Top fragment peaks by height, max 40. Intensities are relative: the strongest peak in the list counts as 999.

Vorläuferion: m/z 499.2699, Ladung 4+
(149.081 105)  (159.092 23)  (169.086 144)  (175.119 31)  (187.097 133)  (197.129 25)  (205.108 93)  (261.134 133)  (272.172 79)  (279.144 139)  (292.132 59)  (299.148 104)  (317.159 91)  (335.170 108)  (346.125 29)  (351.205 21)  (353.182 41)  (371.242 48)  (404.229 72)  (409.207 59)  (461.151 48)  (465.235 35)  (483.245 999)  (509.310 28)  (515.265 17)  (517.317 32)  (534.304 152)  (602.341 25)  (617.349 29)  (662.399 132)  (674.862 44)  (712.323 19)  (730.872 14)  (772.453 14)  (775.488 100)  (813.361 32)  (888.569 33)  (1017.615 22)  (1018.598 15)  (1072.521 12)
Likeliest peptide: FKQIEDSEEIIKYVPR - firm, 99%
Calculated monoisotopic mass: 1993.0520 Da | Matched intensity: 26% | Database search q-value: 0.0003 | Protein: Inner membrane complex protein 1c, putative (PF3D7_1003600, Q8IK01) | Protein positions: 140-155 | Taxon: Plasmodium falciparum | Residues the ladder does not order: F1-Q3, S7-E8
Annotated peaks: 175.12 y1, 272.17 y2, 346.13 internal-SEE, 371.24 y3, 404.23 b3, 461.15 internal-EDSE, 509.31 y8 2+, 517.32 b4, 534.30 y4, 617.35 y10 2+, 662.40 y5, 674.86 y11 2+, 775.49 y6, 888.57 y7, 1017.62 y8

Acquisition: The sample was sourced from Plasmodium falciparum 3D7. The study identifies proteins associated with var virulence gene regulatory elements in Plasmodium falciparum by targeting a tagged, catalytically inactive Cas9 to var promoters or introns, cross-linking, and immunoprecipitating chromatin for label-free proteomics. A non-targeted dCas9 strain served as background control, with replicate immunoprecipitations per strain. Sample details: strain: 3D7. The digesting enzyme was trypsin. Measured on Q Exactive HF-X (HCD).